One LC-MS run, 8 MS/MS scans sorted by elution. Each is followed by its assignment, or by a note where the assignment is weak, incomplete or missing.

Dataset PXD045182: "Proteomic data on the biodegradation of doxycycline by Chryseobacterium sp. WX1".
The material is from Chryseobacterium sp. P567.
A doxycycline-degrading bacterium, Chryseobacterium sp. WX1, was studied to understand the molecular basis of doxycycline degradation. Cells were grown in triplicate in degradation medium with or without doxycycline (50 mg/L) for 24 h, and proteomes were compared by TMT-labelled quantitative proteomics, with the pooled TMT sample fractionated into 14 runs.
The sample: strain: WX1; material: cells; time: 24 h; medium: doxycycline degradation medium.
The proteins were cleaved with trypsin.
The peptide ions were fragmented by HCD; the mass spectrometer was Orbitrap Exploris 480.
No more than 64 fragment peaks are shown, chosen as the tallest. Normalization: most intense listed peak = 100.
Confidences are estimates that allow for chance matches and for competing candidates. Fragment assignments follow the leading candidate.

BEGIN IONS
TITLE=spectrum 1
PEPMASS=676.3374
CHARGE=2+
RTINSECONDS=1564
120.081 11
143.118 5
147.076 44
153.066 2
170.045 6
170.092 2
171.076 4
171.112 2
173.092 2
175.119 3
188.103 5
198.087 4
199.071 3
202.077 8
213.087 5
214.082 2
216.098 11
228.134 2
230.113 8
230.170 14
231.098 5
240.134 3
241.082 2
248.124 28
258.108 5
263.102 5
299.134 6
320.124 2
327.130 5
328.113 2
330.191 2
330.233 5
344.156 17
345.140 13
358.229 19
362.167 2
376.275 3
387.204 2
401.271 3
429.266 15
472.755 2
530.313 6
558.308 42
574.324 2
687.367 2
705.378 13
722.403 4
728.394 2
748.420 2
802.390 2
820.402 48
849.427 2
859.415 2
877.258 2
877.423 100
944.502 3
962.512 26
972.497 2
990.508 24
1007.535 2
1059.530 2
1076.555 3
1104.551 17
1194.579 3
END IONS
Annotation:
| m/z | ion |
|---|---|
| 877.423 | b6 |
| 820.402 | b5 |
| 147.076 | y1 |
| 558.308 | b3 |
| 248.124 | y2 |
| 962.512 | a7 |
| 990.508 | b7 |
| 358.229 | b1 |
| 344.156 | y3-H2O |
| 1104.551 | b8 |
| 429.266 | b2 |
| 230.170 | whole tag |
| 705.378 | b4 |
| 345.140 | y3-NH3 |
| 216.098 | internal NT |
| 120.081 | immonium F |
| 230.113 | y2-H2O |
| 530.313 | a3 |
| 188.103 | internal NT-CO |
| 143.118 | internal GI-CO |
| 231.098 | y2-NH3 |
| 263.102 | internal FN[Deamidated] |
| 330.233 | a1 |
| 198.087 | internal NT-H2O |
| 1076.555 | a8 |
| 401.271 | a2 |
| 362.167 | y3 |
| 859.415 | b6-H2O |
| 320.124 | internal FN[Deamidated]G |
| 687.367 | b4-H2O |
| 849.427 | a6 |
| 171.112 | internal GI |
| 972.497 | b7-H2O |
| 802.390 | b5-H2O |
| 228.134 | internal IN |
Top hit: [TMT6plex]-QAEFN[Deamidated]GINTQ
Confidence in the match: near certain, 99%
Runners-up: none
Elemental formula: C55[13C]4H91N14[15N]O21 | Calculated monoisotopic mass: 1350.6618 Da

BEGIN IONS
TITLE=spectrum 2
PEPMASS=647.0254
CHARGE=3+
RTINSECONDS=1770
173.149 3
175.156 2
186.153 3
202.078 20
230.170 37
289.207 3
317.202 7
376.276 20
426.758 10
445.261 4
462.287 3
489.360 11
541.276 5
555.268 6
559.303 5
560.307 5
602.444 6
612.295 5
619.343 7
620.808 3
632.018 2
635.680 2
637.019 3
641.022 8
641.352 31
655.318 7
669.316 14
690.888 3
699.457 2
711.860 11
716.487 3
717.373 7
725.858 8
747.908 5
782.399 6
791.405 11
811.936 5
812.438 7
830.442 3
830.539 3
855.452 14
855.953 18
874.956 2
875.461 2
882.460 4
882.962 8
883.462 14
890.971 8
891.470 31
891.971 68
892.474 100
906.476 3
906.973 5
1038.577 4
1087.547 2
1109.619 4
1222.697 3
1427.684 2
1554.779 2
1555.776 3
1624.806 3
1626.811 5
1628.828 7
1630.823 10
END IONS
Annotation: no assignments
Top hit: none found

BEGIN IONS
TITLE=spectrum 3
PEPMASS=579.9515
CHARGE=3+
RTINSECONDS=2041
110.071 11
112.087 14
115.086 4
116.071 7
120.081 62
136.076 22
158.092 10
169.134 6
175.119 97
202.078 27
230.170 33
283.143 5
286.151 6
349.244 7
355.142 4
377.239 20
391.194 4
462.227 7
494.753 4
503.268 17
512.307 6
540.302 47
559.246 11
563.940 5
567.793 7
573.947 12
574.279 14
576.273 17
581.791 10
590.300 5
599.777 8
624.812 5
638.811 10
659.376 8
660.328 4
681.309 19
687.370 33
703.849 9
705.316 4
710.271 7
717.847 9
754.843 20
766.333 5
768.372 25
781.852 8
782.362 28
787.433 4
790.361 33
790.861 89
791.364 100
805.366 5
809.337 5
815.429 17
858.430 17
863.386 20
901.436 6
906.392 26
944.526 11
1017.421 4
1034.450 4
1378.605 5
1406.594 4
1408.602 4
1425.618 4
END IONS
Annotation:
| m/z | ion |
|---|---|
| 175.119 | y1 |
| 120.081 | immonium F |
| 540.302 | b2 |
| 230.170 | whole tag |
| 687.370 | b3 |
| 906.392 | y8-NH3 |
| 136.076 | immonium Y |
| 377.239 | b1 |
| 681.309 | y11 2+ |
| 815.429 | b4 |
| 576.273 | y5 |
| 112.087 | immonium R-NH3 |
| 574.279 | prec-NH3 3+ |
| 573.947 | prec-H2O 3+ |
| 559.246 | y5-NH3 |
| 158.092 | y1-NH3 |
| 599.777 | y10 2+ |
| 659.376 | a3 |
| 462.227 | y4 |
| 349.244 | a1 |
| 710.271 | y6-NH3 |
| 512.307 | a2 |
| 286.151 | y2-H2O |
| 809.337 | y7-NH3 |
| 1034.450 | y9-NH3 |
| 787.433 | a4 |
| 391.194 | y3 |
Top hit: [TMT6plex]-FYFQPVENASER with a sodium ion in place of a proton (+21.982 Da) (unlocalised)
Confidence in the match: very likely, 90%
Runners-up: none

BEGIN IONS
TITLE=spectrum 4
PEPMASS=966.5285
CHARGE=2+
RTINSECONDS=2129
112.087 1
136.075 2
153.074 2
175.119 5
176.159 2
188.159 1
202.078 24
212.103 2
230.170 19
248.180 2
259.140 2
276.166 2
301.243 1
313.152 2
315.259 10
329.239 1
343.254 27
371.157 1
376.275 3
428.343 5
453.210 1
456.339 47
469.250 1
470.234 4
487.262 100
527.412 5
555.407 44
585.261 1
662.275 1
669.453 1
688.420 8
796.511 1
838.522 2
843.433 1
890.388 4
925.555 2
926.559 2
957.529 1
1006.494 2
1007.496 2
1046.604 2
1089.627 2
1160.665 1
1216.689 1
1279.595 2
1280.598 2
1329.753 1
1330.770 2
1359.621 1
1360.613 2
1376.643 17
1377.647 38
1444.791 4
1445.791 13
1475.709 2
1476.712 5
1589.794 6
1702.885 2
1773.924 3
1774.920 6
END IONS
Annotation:
| m/z | ion |
|---|---|
| 487.262 | y4 |
| 456.339 | b2 |
| 555.407 | b3 |
| 1377.647 | y13 isotope |
| 343.254 | b1 |
| 230.170 | whole tag |
| 1376.643 | y13 |
| 1445.791 | b12 isotope |
| 315.259 | a1 |
| 428.343 | a2 |
| 175.119 | y1 |
| 527.412 | a3 |
| 1476.712 | y14 isotope |
| 470.234 | y4-NH3 |
| 1444.791 | b12 |
| 926.559 | b7 isotope |
| 1007.496 | y9 isotope |
| 925.555 | b7 |
| 136.075 | immonium Y |
| 1006.494 | y9 |
| 276.166 | y2 |
| 212.103 | internal PN |
| 1280.598 | y12 isotope |
| 1279.595 | y12 |
| 313.152 | internal PNT |
| 259.140 | y2-NH3 |
| 1475.709 | y14 |
| 1359.621 | y13-NH3 |
| 371.157 | internal PGSE |
| 469.250 | y4-H2O |
| 112.087 | immonium R-NH3 |
| 585.261 | y5-NH3 |
| 843.433 | y8 |
| 796.511 | b6 |
| 1329.753 | b11 |
| 1216.689 | b10 |
Top hit: [TMT6plex]-LLVPGSEYAGIDPNTR as its M+1 isotope
Confidence in the match: likely, 80%
Runners-up: [TMT6plex]-ILVPGSEYAGIDPNTR as its M+1 isotope (long shot, 20%)
These differ only by I and L, which have the same mass.

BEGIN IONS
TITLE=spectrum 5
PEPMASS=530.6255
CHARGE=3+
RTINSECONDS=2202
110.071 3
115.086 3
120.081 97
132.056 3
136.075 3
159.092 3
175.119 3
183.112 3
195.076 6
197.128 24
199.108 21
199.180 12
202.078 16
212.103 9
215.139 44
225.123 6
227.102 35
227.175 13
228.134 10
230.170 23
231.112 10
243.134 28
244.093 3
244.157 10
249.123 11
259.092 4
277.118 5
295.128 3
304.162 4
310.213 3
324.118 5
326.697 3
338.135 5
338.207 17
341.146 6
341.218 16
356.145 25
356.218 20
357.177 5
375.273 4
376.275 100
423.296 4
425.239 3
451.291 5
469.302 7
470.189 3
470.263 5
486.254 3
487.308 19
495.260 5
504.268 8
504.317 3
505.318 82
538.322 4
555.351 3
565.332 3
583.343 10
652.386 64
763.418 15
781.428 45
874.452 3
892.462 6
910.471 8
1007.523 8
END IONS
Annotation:
| m/z | ion |
|---|---|
| 376.275 | y1 |
| 120.081 | immonium F |
| 505.318 | y2 |
| 652.386 | y3 |
| 781.428 | y4 |
| 215.139 | a2 |
| 227.102 | internal PE |
| 243.134 | b2 |
| 356.145 | internal PEE |
| 230.170 | whole tag |
| 199.108 | internal PE-CO |
| 356.218 | b3 |
| 487.308 | y2-H2O |
| 338.207 | b3-H2O |
| 341.218 | internal LLN |
| 763.418 | y4-H2O |
| 227.175 | internal IL |
| 199.180 | internal IL-CO |
| 249.123 | internal EF-CO |
| 228.134 | internal LN |
| 583.343 | b5 |
| 244.157 | y2-H2O 2+ |
| 212.103 | internal NP |
| 910.471 | y5 |
| 504.268 | y6 2+ |
| 1007.523 | y6 |
| 469.302 | b4 |
| 892.462 | y5-H2O |
| 341.146 | internal NPE |
| 225.123 | b2-H2O |
| 338.135 | internal PEE-H2O |
| 277.118 | internal EF |
| 451.291 | b4-H2O |
| 495.260 | y6-H2O 2+ |
| 259.092 | internal EE |
| 326.697 | y3 2+ |
| 565.332 | b5-H2O |
| 470.189 | internal NPEE |
| 555.351 | a5 |
Top hit: EILLNPEEFEK[TMT6plex]
Confidence in the match: near certain, 99%
Runners-up: none
Elemental formula: C70[13C]4H117N14[15N]O23 | Calculated monoisotopic mass: 1588.8551 Da

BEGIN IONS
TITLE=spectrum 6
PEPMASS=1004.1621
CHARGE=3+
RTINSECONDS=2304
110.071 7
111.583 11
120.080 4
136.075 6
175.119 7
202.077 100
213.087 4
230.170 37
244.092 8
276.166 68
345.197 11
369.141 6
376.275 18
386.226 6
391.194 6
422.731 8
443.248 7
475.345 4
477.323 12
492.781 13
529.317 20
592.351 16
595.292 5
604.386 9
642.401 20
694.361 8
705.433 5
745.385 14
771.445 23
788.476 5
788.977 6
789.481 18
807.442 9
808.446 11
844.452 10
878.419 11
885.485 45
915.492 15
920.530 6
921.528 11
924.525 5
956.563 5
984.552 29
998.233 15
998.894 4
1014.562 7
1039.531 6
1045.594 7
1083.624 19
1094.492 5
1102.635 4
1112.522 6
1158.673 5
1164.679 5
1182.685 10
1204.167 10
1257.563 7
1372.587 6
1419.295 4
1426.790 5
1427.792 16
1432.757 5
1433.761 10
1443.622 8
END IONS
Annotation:
| m/z | ion |
|---|---|
| 276.166 | y2 |
| 885.485 | b6 |
| 230.170 | whole tag |
| 984.552 | b7 |
| 771.445 | b5 |
| 529.317 | b3 |
| 642.401 | b4 |
| 1083.624 | b8 |
| 878.419 | y8 |
| 345.197 | b1 |
| 1182.685 | b9 |
| 1443.622 | y13 |
| 1257.563 | y11 |
| 175.119 | y1 |
| 1372.587 | y12 |
| 136.075 | immonium Y |
| 391.194 | y3 |
| 1164.679 | b9-H2O |
| 1094.492 | y10 |
| 956.563 | a7 |
Top hit: [TMT6plex]-DALLENVVVNN[Deamidated]GVADYTDGSITEN[Deamidated]TR
Confidence in the match: very likely, 85%
Runners-up: [TMT6plex]-DALLENVVVN[Deamidated]NGVADYTDGSITEN[Deamidated]TR (long shot, 10%)
The doubt is over which residue is modified.
Elemental formula: C124[13C]4H205N32[15N]O50 | Calculated monoisotopic mass: 3009.4618 Da

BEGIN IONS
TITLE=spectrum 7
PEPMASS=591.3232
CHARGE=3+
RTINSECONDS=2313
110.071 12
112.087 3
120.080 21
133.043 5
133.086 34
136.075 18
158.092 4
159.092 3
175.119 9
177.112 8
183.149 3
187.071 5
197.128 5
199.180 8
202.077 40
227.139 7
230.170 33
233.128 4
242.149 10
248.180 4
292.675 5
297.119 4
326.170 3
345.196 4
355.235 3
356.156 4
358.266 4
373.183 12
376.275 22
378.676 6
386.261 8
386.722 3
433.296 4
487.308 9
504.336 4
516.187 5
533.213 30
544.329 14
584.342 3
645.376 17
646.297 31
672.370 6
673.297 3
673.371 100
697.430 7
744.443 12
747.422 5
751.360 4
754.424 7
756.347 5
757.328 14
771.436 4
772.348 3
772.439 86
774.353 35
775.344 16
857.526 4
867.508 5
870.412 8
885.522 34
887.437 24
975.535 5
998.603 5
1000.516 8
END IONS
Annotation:
| m/z | ion |
|---|---|
| 673.371 | b5 |
| 772.439 | b6 |
| 774.353 | y6 |
| 885.522 | b7 |
| 230.170 | whole tag |
| 646.297 | y5 |
| 533.213 | y4 |
| 887.437 | y7 |
| 645.376 | a5 |
| 757.328 | y6-NH3 |
| 544.329 | b4 |
| 744.443 | a6 |
| 373.183 | y3 |
| 242.149 | internal LQ |
| 175.119 | y1 |
| 487.308 | b3 |
| 386.261 | b2 |
| 870.412 | y7-NH3 |
| 1000.516 | y8 |
| 754.424 | b6-H2O |
| 378.676 | y6-H2O 2+ |
| 133.043 | immonium C(cam) |
| 998.603 | b8 |
| 516.187 | y4-NH3 |
| 756.347 | y6-H2O |
| 187.071 | internal GE |
| 867.508 | b7-H2O |
| 857.526 | a7 |
| 158.092 | y1-NH3 |
| 358.266 | a2 |
| 356.156 | y3-NH3 |
| 355.235 | internal LLQ |
| 112.087 | immonium R-NH3 |
Top hit: [TMT6plex]-GVTGEVLLQLC[Carbamidomethyl]ES[Dehydrated]R
Confidence in the match: toss-up, 60%
Runners-up: [TMT6plex]-GVTGEVLLQLC[Carbamidomethyl]E[Dehydrated]SR (long shot, 30%)
The doubt is over which residue is modified.

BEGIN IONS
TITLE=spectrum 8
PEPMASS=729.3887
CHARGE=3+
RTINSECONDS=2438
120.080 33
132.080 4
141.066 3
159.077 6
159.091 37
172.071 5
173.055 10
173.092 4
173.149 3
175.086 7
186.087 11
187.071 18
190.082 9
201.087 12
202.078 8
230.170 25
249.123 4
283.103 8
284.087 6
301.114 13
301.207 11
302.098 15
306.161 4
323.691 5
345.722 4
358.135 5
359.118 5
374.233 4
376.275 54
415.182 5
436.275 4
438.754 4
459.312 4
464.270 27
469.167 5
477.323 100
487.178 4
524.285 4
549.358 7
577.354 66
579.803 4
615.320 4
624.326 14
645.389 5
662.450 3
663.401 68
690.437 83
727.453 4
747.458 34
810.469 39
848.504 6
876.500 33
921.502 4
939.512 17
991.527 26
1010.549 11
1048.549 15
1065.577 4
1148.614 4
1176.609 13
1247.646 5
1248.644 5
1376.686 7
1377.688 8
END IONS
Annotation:
| m/z | ion |
|---|---|
| 477.323 | y2 |
| 690.437 | b4 |
| 663.401 | y3 |
| 577.354 | b3 |
| 376.275 | y1 |
| 810.469 | y4 |
| 159.091 | immonium W |
| 747.458 | b5 |
| 120.080 | immonium F |
| 876.500 | b6 |
| 464.270 | b2 |
| 991.527 | b7 |
| 230.170 | whole tag |
| 187.071 | internal GQ[Deamidated] |
| 939.512 | y5 |
| 302.098 | internal GQ[Deamidated]D |
| 1048.549 | b8 |
| 1176.609 | b9 |
| 301.114 | internal DGQ |
| 201.087 | internal AE |
| 301.207 | b1 |
| 186.087 | internal GQ |
| 1010.549 | y6 |
| 173.055 | internal DG |
| 1377.688 | b11 isotope |
| 1376.686 | b11 |
| 549.358 | a3 |
| 848.504 | a6 |
| 159.077 | internal GQ[Deamidated]-CO |
| 415.182 | internal LGQ[Deamidated]D |
| 323.691 | y3-NH3 2+ |
| 359.118 | internal GQ[Deamidated]DG |
| 645.389 | y3-H2O |
| 1248.644 | b10 isotope |
| 1247.646 | b10 |
| 459.312 | y2-H2O |
| 921.502 | y5-H2O |
| 173.092 | internal AE-CO |
| 1148.614 | a9 |
| 436.275 | a2 |
Top hit: [TMT6plex]-AYLLGQ[Deamidated]DGQAEFWTK[TMT6plex]
Confidence in the match: near certain, 99%
Runners-up: none
Elemental formula: C96[13C]8H154N20[15N]2O29 | Calculated monoisotopic mass: 2185.1461 Da